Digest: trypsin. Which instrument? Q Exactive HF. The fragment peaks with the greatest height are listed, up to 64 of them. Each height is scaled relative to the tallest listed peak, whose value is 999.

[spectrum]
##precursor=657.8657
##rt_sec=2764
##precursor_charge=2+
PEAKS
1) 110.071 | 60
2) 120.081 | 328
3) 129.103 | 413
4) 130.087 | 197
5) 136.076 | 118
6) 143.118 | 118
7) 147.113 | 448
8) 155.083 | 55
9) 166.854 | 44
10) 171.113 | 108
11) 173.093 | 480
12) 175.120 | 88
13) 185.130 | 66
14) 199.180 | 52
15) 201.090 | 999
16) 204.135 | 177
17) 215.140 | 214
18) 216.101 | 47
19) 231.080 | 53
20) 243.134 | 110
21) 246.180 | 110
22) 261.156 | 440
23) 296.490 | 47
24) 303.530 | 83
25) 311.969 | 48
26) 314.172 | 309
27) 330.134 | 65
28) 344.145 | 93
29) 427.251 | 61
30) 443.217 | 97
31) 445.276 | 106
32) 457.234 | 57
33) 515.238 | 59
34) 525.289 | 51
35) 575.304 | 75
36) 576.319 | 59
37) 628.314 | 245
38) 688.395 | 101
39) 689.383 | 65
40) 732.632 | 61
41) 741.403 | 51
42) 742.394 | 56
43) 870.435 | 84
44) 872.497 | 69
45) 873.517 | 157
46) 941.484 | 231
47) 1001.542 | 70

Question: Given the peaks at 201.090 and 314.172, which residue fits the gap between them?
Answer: The difference is 113.082, which corresponds to leucine or isoleucine (L/I), residue mass 113.084.

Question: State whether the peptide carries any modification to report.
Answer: No reportable modification.

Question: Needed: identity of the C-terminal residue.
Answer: Residue: lysine (K).

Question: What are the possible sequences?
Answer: AEIEAIIDDVVK [almost certain, 99%]

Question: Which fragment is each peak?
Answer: y1 = 147.113, y2 = 246.180, y5 = 575.304, y6 = 688.395, y8 = 872.497, y9 = 1001.542, b2 = 201.090, b3 = 314.172, b4 = 443.217, y1-H2O = 129.103, y1-NH3 = 130.087, a2 = 173.093, int AI = 185.130, int EI-CO = 215.140, int EI = 243.134, int IDD = 344.145, int IIDD = 457.234

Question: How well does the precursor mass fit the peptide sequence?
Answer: From the calculated m/z, 657.8612, an error of +6.8 ppm follows.